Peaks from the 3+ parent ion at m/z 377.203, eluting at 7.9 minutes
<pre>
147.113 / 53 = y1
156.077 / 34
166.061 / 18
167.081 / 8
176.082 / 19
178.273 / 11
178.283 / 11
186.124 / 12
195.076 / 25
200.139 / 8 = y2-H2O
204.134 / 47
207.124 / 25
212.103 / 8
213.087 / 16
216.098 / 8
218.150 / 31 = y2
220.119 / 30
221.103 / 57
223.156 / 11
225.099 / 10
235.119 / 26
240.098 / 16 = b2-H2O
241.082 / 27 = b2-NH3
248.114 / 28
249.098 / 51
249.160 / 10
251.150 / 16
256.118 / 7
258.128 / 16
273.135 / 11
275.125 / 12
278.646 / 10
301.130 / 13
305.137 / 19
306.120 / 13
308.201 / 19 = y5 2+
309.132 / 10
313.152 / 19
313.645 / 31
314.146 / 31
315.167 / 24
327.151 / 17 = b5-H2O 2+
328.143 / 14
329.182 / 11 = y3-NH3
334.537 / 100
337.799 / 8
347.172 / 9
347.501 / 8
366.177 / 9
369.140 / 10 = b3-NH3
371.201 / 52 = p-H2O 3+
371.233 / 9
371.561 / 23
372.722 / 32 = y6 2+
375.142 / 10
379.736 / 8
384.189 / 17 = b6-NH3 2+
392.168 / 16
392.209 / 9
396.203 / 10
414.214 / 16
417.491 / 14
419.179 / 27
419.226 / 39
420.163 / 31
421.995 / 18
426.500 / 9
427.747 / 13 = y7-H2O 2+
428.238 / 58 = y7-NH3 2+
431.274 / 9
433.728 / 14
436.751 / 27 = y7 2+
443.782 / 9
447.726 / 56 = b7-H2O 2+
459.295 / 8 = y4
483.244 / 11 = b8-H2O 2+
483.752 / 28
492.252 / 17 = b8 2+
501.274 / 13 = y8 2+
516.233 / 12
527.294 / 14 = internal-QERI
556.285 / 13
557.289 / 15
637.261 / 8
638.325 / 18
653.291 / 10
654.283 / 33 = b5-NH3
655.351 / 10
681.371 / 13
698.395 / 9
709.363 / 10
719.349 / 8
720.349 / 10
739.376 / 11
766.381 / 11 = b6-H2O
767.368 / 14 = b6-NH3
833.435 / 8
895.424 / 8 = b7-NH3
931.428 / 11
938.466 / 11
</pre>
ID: QEQERIQAK
Est. probability: 99%
Chemical formula: C46H80N16O17 | Calculated monoisotopic mass: 1128.5887 Da | Intensity explained: 30% | Cleavages seen: 7 of 8 | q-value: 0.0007 | Protein: Partitioning defective 3 homolog (PARD3, Q8TEW0) | Protein positions: 1058-1066 | Species: Homo sapiens | Measured neutral mass: 1128.587 Da

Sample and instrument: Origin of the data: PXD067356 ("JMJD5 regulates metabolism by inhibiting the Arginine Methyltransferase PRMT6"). Organisms in this study: Homo sapiens and Mus musculus. Sample details: genotype: JMJD5 wild type. Proteins were digested with trypsin. The fragmentation method was HCD, and the measurements were made on Orbitrap Fusion Lumos.